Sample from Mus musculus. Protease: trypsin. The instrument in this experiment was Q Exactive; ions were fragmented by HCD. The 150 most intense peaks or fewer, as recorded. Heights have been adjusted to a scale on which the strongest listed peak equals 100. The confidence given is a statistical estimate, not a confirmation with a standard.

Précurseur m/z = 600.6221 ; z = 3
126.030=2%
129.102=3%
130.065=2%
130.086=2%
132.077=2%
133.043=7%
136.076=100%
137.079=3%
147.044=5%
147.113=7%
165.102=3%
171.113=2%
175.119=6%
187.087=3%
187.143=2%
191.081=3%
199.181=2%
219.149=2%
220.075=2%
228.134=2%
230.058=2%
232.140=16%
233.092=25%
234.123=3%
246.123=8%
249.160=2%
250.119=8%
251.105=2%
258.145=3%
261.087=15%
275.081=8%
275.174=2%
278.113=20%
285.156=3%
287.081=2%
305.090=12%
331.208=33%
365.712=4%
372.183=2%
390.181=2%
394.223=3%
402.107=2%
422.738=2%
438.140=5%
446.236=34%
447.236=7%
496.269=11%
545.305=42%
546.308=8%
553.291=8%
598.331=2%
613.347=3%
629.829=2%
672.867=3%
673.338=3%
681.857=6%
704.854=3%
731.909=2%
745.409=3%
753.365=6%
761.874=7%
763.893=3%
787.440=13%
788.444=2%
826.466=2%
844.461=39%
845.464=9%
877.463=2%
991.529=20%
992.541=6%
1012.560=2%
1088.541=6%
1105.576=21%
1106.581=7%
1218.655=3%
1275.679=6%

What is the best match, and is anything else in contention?
YNC(+57.02)SGLNFGK(+114.04)VDVGR
Estimated confidence: 0.99
Runners-up: none

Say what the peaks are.
133.043 [imm(C(cam))], 136.076 [imm(Y)], 137.079 [imm(Y)+i], 171.113 [internal-GL], 175.119 [y1], 228.134 [internal-LN], 232.140 [y2], 250.119 [a2], 258.145 [internal-SGL], 261.087 [b2-NH3], 275.081 [internal-NC(+57.02)], 278.113 [b2], 285.156 [internal-GLN], 287.081 [internal-C(+57.02)SG-H2O], 305.090 [internal-C(+57.02)SG], 331.208 [y3], 394.223 [y6²⁺], 422.738 [y7²⁺], 438.140 [b3], 446.236 [y4], 447.236 [internal-FGK(+114.04)], 496.269 [y8²⁺], 545.305 [y5], 546.308 [y5+i], 553.291 [y9²⁺], 629.829 [y11-NH3²⁺], 681.857 [y12²⁺], 753.365 [y13-NH3²⁺], 761.874 [y13²⁺], 787.440 [y6], 788.444 [y6+i], 844.461 [y7], 845.464 [y7+i], 991.529 [y8], 992.541 [y8+i], 1088.541 [y9-NH3], 1105.576 [y9], 1106.581 [y9+i], 1218.655 [y10], 1275.679 [y11]

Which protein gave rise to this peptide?
Thioredoxin-related transmembrane protein 2 (Tmx2, Q9D710), residues 184 to 198.

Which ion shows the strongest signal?
m/z 136.076, ion imm(Y), the immonium ion of tyrosine.